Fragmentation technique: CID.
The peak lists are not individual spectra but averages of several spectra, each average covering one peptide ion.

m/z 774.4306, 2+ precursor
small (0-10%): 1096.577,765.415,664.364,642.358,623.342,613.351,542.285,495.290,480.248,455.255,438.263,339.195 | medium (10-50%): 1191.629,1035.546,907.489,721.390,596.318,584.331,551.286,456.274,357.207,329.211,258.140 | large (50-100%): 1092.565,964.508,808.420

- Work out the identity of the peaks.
  258.14 [b3]; 329.21 [a4]; 339.20 [b4-H2O]; 357.21 [b4]; 438.26 [b5-H2O]; 456.27 [b5]; 480.25 [y4]; 495.29 [b6-H2O]; 551.29 [y5]; 584.33 [b7]; 596.32 [y13^2]; 623.34 [b8-H2O]; 664.36 [y6]; 721.39 [y7]; 765.42 [parent-H2O^2]; 808.42 [y8]; 907.49 [y9]; 964.51 [y10]; 1035.55 [y11]; 1092.57 [y12]; 1191.63 [y13]

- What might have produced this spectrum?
  SVAVVGAGVSGLAAAYR [99%]

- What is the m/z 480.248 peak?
  Ion y4 is the peak at m/z 480.248: the last 4 residues (AAYR), charge 1+.

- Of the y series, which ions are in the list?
  y4, y5, y6, y7, y8, y9, y10, y11, y12 and y13.

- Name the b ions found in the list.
  b3, b4, b5 and b7.